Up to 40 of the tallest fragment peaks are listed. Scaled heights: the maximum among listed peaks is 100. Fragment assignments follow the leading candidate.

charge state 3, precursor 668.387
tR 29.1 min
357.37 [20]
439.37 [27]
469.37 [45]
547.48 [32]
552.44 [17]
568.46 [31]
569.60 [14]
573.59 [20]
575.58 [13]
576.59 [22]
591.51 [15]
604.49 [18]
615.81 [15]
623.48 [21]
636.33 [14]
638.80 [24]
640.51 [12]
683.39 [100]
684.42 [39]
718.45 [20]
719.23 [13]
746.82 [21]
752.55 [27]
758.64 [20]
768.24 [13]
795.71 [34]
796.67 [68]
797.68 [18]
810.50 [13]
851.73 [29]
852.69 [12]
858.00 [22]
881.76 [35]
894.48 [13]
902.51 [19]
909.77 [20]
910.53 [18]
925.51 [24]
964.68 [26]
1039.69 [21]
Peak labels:
mz,ion
469.37,y4+
568.46,y5+
569.60,y5+ M+1
604.49,b10++
683.39,y6+
684.42,y6+ M+1
718.45,b12++
752.55,b6+
768.24,b13++
795.71,y14++
796.67,y7+
797.68,y7+ M+1
851.73,b7+
852.69,b7+ M+1
881.76,b15++
925.51,y8+
964.68,b8+
1039.69,y9+
Top hit: LYK[+8.0142]PEIVINELDVQVGR[+10.0083]
Est. probability: 99%
Modified residues: a heavy SILAC label on K3 and a heavy SILAC label on R17
Elemental formula: C78[13C]12H149N17[15N]6O27
Share of listed intensity explained: 58%
Bond coverage: 10 of 16
From protein: Midasin (Mdn1, A2ANY6)
Protein positions: 611-627
Order not fixed by the main ion series: L1-K3, P4-I6, Q14-V15, G16-R17

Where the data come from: Biological source: Mus musculus. The study asks whether TET1 has catalytic activity-independent functions at bivalent genes in mouse embryonic stem cells by mapping its protein interactome. FLAG-tagged TET1 immunoprecipitates were compared with empty-vector immunoprecipitates by SILAC, in two label-swapped biological replicates. The digestion used trypsin. These are CID spectra acquired on LTQ Orbitrap Velos. Fragment masses are of low resolution, good to about 0.5 m/z.